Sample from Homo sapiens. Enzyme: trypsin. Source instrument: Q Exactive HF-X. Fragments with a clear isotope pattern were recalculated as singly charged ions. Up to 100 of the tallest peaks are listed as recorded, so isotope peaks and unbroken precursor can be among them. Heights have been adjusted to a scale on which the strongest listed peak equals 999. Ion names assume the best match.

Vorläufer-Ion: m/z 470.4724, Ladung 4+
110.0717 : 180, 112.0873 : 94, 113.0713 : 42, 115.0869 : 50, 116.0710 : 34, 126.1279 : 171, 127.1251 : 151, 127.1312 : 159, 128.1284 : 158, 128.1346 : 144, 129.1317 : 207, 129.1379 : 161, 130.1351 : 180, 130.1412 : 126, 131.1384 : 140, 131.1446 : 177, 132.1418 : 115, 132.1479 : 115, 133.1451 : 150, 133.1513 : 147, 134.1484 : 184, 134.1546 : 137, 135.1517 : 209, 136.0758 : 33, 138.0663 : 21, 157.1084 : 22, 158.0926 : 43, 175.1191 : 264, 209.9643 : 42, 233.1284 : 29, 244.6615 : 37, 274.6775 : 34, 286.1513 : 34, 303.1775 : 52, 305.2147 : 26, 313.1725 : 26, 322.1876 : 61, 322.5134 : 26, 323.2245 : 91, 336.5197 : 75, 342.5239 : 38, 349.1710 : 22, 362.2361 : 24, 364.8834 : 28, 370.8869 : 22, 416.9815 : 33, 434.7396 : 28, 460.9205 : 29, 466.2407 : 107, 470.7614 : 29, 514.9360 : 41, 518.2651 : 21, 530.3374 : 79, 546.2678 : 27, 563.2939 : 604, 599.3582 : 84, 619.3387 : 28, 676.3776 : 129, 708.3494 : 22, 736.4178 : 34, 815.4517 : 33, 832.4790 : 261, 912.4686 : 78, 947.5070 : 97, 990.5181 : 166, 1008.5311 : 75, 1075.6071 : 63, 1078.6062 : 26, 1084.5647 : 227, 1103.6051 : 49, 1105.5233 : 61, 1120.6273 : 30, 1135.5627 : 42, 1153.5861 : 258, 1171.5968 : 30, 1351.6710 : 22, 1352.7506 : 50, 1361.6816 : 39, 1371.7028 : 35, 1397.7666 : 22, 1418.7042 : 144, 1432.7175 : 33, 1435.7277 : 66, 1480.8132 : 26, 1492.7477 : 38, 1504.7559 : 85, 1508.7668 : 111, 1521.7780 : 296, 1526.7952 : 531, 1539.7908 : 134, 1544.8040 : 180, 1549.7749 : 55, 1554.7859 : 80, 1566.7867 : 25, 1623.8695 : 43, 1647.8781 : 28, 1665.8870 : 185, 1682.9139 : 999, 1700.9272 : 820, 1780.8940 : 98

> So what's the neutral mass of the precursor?
1877.860 Da, found by subtracting 1.00728 from the m/z and multiplying the difference by 4.

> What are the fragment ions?
175.12 = y1; 303.18 = y2; 466.24 = y3; 563.29 = y4; 676.38 = y5; 832.48 = y6; 947.51 = y7; 1084.56 = y8; 157.11 = y1-H2O; 158.09 = y1-NH3; 286.15 = y2-NH3; 546.27 = y4-NH3; 815.45 = y6-NH3; 1153.59 = y9-H3PO4; 530.34 = b2-H3PO4; 349.17 = b3-H3PO4^2; 1105.52 = b6-H3PO4; 110.07 = imm. H; 112.09 = imm. R-NH3; 136.08 = imm. Y; 305.21 = whole tag; 126.13 = reporter; 127.13 = reporter; 127.13 = reporter; 128.13 = reporter; 128.13 = reporter; 129.13 = reporter; 129.14 = reporter; 130.14 = reporter; 130.14 = reporter; 131.14 = reporter; 131.14 = reporter; 132.14 = reporter; 132.15 = reporter; 133.15 = reporter; 133.15 = reporter; 134.15 = reporter; 134.15 = reporter; 135.15 = reporter

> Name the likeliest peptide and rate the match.
1) (+304.21)-S(+79.97)RS(+79.97)HDRLPYQR	near certain, 99%